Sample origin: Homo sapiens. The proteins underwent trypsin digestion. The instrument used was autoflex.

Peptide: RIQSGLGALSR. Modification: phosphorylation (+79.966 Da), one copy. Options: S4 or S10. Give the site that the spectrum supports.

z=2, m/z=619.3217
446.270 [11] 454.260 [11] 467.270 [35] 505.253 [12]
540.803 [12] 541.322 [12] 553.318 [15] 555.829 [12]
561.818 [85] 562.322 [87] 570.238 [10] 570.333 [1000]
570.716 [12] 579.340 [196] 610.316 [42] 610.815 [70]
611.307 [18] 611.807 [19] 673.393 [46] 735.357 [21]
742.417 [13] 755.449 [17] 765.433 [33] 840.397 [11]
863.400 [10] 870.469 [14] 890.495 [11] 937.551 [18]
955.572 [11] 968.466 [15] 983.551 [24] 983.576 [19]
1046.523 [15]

The residue carrying it is S4: RIQS(ph)GLGALSR. With the modification on S4 there is a fit to y4 at 446.270, y7 at 673.393 and b8 at 863.400; with it on S10 there is not.

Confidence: firm, 99%
Peak identities: y4 = 446.27, b4-98 = 467.27, prec-98^2 = 570.33, prec-18^2 = 610.32, prec-17^2 = 610.82, y7 = 673.39, b6 = 735.36, y8-98 = 742.42, b8-98 = 765.43, y8 = 840.40, b8 = 863.40, y9-98 = 870.47, y9 = 968.47, y10-98 = 983.58, b10-17 = 1046.52